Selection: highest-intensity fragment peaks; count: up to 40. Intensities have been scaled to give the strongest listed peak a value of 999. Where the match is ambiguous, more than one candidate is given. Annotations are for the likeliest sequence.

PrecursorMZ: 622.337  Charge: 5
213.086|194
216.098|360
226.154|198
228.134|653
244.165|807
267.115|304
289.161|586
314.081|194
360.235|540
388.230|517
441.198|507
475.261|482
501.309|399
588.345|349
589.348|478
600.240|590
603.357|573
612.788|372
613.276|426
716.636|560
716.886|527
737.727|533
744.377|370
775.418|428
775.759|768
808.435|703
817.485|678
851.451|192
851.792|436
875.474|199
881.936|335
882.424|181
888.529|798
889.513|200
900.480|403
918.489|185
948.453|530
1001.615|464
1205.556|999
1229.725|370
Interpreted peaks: 360.24 = y3 +GRK, 475.26 = y4 +D, 603.36 = y5 +K, 817.49 = y7 +TL, 888.53 = y8 +A, 1001.62 = y9 +I, 501.31 = y9^2+, 1229.73 = y11 +EV, 737.73 = y20^3+, 775.42 = y21^3+ +I, 808.44 = y22^3+ +V, 851.45 = y23^3+ +E, 228.13 = b2 +NI, 881.94 = b16-NH3^2+, 775.76 = y21^3+ 13C, 851.79 = y23^3+ 13C
Likeliest peptide: NIQSLEVIGKGTHC[Carbamidomethyl]NQVEVIATLKDGRK
Confidence: 90%
Modified residues: carbamidomethylation on C14 | Calculated mass: 3106.6557 Da | Share of listed intensity explained: 45% | Order not shown by the fragments: N1-I2, Q3-L5, G9-V17, E18-V19, T22-L23, G26-K28

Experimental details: Sample organism: Homo sapiens. Conditions of this sample: clinical group: rheumatoid arthritis; material: CD19+ B cells; method: LC-MS/MS Q Exactive. Cleavage enzyme: trypsin. Fragmentation technique: HCD.